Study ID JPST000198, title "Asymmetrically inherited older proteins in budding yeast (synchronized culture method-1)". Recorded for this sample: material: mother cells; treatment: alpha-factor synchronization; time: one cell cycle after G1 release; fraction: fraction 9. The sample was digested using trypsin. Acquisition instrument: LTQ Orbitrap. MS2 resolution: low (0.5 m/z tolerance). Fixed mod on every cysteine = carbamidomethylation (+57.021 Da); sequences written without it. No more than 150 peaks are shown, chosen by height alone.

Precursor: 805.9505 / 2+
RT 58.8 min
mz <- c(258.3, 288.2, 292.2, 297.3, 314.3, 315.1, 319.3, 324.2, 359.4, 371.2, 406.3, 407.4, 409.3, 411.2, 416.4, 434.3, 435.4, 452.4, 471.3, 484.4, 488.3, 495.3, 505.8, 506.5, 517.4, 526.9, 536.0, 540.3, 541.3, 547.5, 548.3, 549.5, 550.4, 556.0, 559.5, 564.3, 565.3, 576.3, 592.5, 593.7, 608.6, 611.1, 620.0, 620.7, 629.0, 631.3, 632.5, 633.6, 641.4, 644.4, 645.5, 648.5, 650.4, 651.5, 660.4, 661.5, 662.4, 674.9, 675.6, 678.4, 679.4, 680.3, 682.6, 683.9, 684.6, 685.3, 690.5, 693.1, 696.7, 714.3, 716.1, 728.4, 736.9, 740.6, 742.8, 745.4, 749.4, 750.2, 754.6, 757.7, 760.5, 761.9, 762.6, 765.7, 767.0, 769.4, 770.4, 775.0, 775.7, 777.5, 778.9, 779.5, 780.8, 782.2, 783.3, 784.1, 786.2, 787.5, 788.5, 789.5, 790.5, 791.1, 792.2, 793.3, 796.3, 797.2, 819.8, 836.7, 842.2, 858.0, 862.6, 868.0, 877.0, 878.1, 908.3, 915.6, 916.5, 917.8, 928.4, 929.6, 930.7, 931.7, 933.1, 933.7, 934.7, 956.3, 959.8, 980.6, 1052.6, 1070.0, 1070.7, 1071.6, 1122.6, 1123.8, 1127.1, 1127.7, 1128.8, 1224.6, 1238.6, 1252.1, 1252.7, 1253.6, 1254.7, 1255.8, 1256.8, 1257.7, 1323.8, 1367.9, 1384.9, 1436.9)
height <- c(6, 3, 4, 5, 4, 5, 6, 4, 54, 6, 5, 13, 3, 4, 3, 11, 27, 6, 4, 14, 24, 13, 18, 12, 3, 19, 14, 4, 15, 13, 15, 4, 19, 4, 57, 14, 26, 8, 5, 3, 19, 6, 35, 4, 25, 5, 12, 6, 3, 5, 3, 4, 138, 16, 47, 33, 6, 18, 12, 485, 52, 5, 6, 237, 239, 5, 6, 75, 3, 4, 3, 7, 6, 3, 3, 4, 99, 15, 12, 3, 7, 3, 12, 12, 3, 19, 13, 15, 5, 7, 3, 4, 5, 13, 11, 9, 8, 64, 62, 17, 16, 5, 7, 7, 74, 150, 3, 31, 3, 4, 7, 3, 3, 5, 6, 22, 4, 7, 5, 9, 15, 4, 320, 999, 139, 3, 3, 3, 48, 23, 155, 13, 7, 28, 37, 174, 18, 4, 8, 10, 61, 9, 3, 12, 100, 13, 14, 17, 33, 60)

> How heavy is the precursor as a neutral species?
1609.886 Da, from (m/z − 1.00728) × 2.

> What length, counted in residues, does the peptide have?
The peptide is 15 residues long.

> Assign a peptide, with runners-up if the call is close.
{"IIQEGHPSALAEAIR(+6)": "very high"}

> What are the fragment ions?
ion	m/z
y5	565.3
y7	749.4
y8	836.7
y9	933.7
y10	1070.7
y11	1127.7
y12	1256.8
y12²⁺	629.0
y13	1384.9
y13²⁺	693.1
b11²⁺	559.5
y10-H2O	1052.6
y12-H2O²⁺	620.0
y13-H2O²⁺	683.9
a6	650.4
y6 or b6	678.4
parent-H2O²⁺	797.2
y9 M+1	934.7
y10 M+1	1071.6
y11 M+1	1128.8
y12 M+1	1257.7

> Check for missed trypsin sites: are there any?
Count: 0.

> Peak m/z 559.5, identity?
The peak at m/z 559.5 comes from b11²⁺, that is, the first 11 residues (IIQEGHPSALA), charge 2+.